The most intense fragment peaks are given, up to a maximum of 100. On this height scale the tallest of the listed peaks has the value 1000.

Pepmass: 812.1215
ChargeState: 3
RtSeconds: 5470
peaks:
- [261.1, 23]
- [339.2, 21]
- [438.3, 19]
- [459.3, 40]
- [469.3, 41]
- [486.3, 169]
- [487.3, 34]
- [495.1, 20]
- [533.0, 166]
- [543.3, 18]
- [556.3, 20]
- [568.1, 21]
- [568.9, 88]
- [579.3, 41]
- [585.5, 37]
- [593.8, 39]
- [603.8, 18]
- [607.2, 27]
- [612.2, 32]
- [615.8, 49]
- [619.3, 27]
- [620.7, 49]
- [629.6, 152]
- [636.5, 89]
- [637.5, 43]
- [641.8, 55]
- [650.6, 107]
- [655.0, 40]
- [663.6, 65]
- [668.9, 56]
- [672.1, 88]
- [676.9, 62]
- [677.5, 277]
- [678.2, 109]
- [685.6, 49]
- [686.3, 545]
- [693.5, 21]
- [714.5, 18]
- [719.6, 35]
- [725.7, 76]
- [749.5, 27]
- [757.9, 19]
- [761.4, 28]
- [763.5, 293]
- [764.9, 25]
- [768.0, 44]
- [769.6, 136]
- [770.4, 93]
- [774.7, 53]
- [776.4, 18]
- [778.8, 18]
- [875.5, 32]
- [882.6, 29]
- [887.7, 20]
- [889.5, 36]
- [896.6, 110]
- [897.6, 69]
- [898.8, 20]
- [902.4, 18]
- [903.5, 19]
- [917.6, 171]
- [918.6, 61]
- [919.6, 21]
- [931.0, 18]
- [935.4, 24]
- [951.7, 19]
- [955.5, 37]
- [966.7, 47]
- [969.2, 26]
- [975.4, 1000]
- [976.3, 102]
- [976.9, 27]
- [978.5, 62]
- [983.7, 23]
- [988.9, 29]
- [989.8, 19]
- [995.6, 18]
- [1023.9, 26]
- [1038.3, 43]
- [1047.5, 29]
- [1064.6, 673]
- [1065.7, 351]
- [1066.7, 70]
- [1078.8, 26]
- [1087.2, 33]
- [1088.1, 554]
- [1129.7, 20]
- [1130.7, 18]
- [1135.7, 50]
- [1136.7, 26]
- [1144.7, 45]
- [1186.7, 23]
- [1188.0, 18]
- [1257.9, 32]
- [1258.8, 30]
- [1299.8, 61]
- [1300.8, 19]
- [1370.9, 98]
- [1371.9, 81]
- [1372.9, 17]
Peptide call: NKLIGNFQLTGIAPAPKGQPQIE (secure, 99%)
Modifications: none
Elemental formula: C110H180N30O32
Calculated monoisotopic mass: 2433.3380 Da
Precursor mass error: +1.9 ppm
Matched intensity: 55%
Protein: Iron-sulfur cluster biogenesis chaperone, mitochondrial (ssc1, P22774)
Location: 494-516
Specificity: one end was not made by the enzyme
Stretches of unproven order: N1-I4, G5-G11, P14-A15, P16-K17, G18-Q19
Peak identities:
261.1  y2+
486.3  y4+
487.3  y4+ iso1
533.0  y10++
650.6  b12++ or b19+++
686.3  b13++
763.5  b22+++
882.6  b17++
896.6  y8+
975.4  b19++
983.7  y19++
1023.9  b20++
1064.6  y10+
1065.7  y10+ iso1
1088.1  b21++
1135.7  y11+
1136.7  y11+ iso1
1186.7  b11+
1299.8  b12+
1300.8  b12+ iso1
1370.9  b13+
1371.9  b13+ iso1

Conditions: The biological material was derived from Schizosaccharomyces pombe OY26. Sample conditions: strain: oy26; material: whole cell lysate; extract: in-gel digest with GluC. The protease here was Glu-C. Precursors were fragmented using CID; instrument: LTQ Orbitrap Elite. Fragment masses are of low resolution, good to about 0.5 m/z.